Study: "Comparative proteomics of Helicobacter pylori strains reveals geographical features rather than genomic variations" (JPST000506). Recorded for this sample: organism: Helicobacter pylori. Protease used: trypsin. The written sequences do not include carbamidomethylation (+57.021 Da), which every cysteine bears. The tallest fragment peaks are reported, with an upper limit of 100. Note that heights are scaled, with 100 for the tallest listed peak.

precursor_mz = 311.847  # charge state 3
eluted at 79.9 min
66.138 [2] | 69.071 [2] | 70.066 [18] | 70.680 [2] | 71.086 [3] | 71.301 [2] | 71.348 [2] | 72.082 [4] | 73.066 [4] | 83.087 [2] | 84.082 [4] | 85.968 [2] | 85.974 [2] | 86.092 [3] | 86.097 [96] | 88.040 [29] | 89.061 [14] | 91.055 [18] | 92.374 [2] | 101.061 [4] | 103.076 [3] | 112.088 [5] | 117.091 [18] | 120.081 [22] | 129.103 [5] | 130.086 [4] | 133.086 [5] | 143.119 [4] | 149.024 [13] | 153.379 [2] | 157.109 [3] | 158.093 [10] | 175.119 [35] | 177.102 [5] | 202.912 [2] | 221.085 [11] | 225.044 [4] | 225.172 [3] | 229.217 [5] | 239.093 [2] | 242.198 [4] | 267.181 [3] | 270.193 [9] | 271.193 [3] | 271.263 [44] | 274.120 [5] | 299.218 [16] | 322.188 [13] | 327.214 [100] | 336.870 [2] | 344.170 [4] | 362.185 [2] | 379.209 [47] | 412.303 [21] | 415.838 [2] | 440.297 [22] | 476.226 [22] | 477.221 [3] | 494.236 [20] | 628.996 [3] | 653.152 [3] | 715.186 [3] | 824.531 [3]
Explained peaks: y1+ = 175.119, y2+ = 322.188, y4+ = 494.236, b2+ = 270.193, b4+ = 440.297, y1-H2O+ = 157.109, y1-NH3+ = 158.093, y4-H2O+ = 476.226, a2+ = 242.198, a4+ = 412.303, immonium V = 72.082, immonium L/I = 86.097, immonium D = 88.040, immonium R-NH3 = 112.088, immonium F = 120.081
Proposed peptides:
#1 RLVAGDFR [85%]
#2 RLVADGFR [10%]
The peaks leave doubt about the order of one residue pair.
Bonds covered: 4 of 7
Protein: DNA primase (dnaG, A0A7Z6X6C6)
Precursor neutral mass: 932.519 Da